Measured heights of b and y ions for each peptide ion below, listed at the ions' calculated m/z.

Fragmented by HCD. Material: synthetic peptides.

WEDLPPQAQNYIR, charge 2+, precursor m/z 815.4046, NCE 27
175.119/30 "y1+"
288.203/10 "y2+"
316.129/110 "b2+"
431.156/400 "b3+"
451.266/10 "y3+"
495.262/40 "y8++"
543.788/939 "y9++"
565.309/30 "y4+"
600.330/20 "y10++"
641.293/20 "b5+"
693.368/30 "y5+"
764.405/50 "y6+"
989.516/200 "y8+"
1086.569/999 "y9+"
1199.653/40 "y10+"
1314.680/100 "y11+"
1443.723/20 "y12+"

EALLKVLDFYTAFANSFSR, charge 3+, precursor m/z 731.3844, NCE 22
175.119/100 "y1+"
262.151/100 "y2+"
314.171/100 "b3+"
409.219/100 "y3+"
414.704/250 "y7++"
496.251/200 "y4+"
500.746/100 "y9++"
515.303/100 "b9++"
596.834/150 "b10++"
610.294/699 "y5+"
647.358/300 "b11++"
681.331/849 "y6+"
682.877/150 "b12++"
756.411/100 "b13++"
828.400/999 "y7+"
882.529/100 "b8+"
892.467/100 "b16++"
899.437/450 "y8+"
1000.485/400 "y9+"
1029.598/350 "b9+"
1192.661/200 "b10+"
1364.746/150 "b12+"

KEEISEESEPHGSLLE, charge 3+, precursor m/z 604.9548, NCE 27
148.060/989 "y1+"
258.145/20 "b2+"
261.145/160 "y2+"
387.187/20 "b3+"
500.271/60 "b4+"
587.304/40 "b5+"
648.291/80 "b11++"
676.802/70 "b12++"
716.346/60 "b6+"
720.318/450 "b13++"
752.394/70 "y7+"
776.860/999 "b14++"
833.402/609 "b15++"
845.389/60 "b7+"
968.468/30 "y9+"
1061.463/90 "b9+"

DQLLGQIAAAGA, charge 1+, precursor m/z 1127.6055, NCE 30
218.114/50 "y3+"
244.093/260 "b2+"
357.177/999 "b3+"
360.188/50 "y5+"
470.261/380 "b4+"
473.272/70 "y6+"
527.282/270 "b5+"
655.341/939 "b6+"
768.425/430 "b7+"
839.462/310 "b8+"
910.499/210 "b9+"
981.536/80 "b10+"

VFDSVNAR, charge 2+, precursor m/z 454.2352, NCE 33
175.119/90 "y1+"
246.156/20 "y2+"
247.144/70 "b2+"
360.199/70 "y3+"
362.171/20 "b3+"
459.267/60 "y4+"
546.299/480 "y5+"
661.326/999 "y6+"
808.395/340 "y7+"